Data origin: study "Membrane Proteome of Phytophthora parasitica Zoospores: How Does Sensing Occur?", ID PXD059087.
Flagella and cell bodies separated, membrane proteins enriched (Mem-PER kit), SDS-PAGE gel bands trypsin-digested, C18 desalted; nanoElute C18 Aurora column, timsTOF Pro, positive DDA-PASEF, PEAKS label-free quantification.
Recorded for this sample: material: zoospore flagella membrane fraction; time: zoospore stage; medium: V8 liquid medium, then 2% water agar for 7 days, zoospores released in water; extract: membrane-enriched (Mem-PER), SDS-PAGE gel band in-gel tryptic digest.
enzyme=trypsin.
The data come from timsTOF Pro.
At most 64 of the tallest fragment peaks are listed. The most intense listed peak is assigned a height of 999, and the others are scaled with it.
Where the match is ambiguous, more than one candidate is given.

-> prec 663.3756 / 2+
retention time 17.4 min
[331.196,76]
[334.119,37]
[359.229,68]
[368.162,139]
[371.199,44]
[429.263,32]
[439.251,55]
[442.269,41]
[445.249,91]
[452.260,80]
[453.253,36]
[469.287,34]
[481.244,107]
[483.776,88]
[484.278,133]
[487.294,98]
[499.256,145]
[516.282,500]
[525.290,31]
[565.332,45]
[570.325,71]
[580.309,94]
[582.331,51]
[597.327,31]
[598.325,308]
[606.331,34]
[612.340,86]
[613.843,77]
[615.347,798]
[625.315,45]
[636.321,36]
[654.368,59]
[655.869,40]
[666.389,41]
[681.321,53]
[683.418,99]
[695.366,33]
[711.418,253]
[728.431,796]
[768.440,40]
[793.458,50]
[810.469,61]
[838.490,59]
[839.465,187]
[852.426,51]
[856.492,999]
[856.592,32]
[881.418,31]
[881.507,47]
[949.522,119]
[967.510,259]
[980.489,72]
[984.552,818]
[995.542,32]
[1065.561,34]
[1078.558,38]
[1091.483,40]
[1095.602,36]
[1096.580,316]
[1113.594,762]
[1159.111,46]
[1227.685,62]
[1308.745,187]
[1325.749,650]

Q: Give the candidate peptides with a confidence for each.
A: VLEQQIVANSPK - 99%

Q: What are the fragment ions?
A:
856.492	y8
984.552	y9
615.347	y6
728.431	y7
1113.594	y10
1325.749	parent
516.282	y5
1096.580	y10-NH3
598.325	b5
967.510	y9-NH3
839.465	y8-NH3
499.256	y5-NH3
580.309	b5-H2O
445.249	y4
483.776	y9-H2O(2+)
613.843	y11(2+)
331.196	y3
570.325	a5
810.469	b7
838.490	y8-H2O
654.368	parent-H2O(2+)
793.458	b7-NH3
881.507	b8
1065.561	b10-NH3
995.542	b9
597.327	y6-H2O

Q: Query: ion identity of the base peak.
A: m/z 856.492: y8, the last 8 residues (QIVANSPK), charge 1+.

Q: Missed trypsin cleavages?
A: Zero.

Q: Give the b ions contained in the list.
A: b5, b7, b8 and b9.

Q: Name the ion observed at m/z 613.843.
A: That's y11(2+) at m/z 613.843, in other words the last 11 residues (LEQQIVANSPK), charge 2+.